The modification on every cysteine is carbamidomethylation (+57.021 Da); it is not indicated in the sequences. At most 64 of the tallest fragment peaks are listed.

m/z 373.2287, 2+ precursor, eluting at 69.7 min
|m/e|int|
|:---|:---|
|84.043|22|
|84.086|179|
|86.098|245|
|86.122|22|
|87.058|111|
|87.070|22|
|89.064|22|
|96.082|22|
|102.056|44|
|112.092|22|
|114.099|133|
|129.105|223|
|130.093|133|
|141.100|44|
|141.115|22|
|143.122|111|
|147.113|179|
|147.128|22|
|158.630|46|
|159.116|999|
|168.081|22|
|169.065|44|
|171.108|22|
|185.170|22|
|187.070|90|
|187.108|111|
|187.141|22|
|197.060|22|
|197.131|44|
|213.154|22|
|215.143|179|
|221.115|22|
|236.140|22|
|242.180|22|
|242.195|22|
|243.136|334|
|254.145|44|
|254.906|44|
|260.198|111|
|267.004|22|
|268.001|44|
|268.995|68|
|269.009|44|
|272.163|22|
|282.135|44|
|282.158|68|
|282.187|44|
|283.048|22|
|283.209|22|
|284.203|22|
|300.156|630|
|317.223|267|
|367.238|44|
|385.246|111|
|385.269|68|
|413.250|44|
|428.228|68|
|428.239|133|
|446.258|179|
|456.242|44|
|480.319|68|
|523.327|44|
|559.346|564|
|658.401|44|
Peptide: SVLEGLK
Est. probability: 65%
Other candidates: SVLEGIK [30%]
Mass alone cannot separate the I and L versions.
Precursor neutral mass: 744.443 Da
Annotation, assuming the first: a2 159.116, LEG internal 300.156, y5 559.346, LE internal 243.136, y3 317.223, immonium L/I 86.098, y1-18 129.105, y1 147.113, LE-28 internal 215.143, y4 446.258, b2 187.108, y2 260.198, EG internal 187.070, immonium E 102.056, b3-18 282.187, immonium E-18 84.043

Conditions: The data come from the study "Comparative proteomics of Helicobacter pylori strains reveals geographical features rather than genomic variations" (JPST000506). Digestion was done with trypsin.